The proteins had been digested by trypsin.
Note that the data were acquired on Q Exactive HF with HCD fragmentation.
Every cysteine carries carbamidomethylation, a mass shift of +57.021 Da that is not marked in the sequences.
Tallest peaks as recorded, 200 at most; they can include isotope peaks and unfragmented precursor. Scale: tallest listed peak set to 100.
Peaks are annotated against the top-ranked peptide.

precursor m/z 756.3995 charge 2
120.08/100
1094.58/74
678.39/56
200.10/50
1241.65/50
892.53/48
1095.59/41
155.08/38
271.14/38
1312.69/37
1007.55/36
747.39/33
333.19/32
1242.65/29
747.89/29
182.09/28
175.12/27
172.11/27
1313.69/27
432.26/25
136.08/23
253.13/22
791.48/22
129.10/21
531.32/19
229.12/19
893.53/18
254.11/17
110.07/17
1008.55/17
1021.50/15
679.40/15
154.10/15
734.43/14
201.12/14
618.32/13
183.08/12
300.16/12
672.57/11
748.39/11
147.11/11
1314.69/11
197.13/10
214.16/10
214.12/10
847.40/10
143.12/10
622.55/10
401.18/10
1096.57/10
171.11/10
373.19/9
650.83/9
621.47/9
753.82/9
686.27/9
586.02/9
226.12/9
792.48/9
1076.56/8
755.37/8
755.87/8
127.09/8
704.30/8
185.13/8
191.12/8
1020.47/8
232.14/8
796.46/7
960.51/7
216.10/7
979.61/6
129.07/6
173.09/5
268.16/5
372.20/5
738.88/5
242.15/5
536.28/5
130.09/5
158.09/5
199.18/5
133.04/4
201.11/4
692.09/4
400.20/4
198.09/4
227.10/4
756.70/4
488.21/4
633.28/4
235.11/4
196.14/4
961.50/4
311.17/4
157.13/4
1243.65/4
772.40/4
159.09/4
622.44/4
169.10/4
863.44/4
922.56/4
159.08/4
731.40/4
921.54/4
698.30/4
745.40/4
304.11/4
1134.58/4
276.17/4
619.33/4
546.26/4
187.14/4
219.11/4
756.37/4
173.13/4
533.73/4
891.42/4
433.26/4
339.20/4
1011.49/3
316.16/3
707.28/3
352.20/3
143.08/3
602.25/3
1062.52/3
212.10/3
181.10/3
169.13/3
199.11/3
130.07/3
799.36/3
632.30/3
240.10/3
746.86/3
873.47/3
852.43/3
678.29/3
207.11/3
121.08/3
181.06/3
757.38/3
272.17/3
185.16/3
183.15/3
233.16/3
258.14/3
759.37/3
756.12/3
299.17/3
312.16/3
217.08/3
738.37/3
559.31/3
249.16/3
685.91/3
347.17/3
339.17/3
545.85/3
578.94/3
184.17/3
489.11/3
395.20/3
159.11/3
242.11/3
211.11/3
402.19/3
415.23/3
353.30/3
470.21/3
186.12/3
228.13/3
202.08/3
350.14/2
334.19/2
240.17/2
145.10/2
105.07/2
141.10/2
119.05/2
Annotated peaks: immonium F 120.08, immonium F 13C 121.08, int. AA 143.08, y(1)-NH3 158.09, int. GT 159.08, a(2) 172.11, y(1) 175.12, b(2)-H2O 182.09, b(2)-NH3 183.08, int. AF-CO 191.12, b(2) 200.10, b(2) 13C 201.11, int. FS-CO 207.11, int. DT 217.08, int. AF 219.11, int. FS 235.11, b(3)-H2O 253.13, b(3)-NH3 254.11, int. VGT 258.14, b(3) 271.14, y(2) 276.17, int. SDT 304.11, y(3)-NH3 316.16, y(3) 333.19, int. FSD 350.14, b(4)-H2O 400.20, b(4)-NH3 401.18, b(4)-NH3 13C 402.19, y(4)-NH3 415.23, y(4) 432.26, y(4) 13C 433.26, b(5)-NH3 488.21, y(5) 531.32, b(6)-H2O 602.25, y(6) 678.39, y(6) 13C 679.40, b(7)-NH3 704.30, prec-H2O++ 747.39, prec-H2O++ 13C 747.89, prec-H2O++ 13C2 748.39, y(7) 791.48, y(8) 892.53, y(8) 13C 893.53, y(9) 1007.55, y(9) 13C 1008.55, b(10)-H2O 1062.52, y(10)-H2O 1076.56, y(10) 1094.58, y(10) 13C 1095.59, y(11) 1241.65, y(11) 13C 1242.65, y(11) 13C2 1243.65, y(12) 1312.69, y(12) 13C 1313.69, y(12) 13C2 1314.69
Peptide candidates: {"QAAFSDTIFVVGTR": "99%"}
Molecular formula: C68H106N18O21; Calculated mass: 1510.7780 Da; Precursor mass error: +4.3 ppm; Intensity explained: 59%; Bond coverage: 12 of 13; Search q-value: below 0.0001; Observed mass: 1510.784 Da; Stretches of unproven order: Q1-A2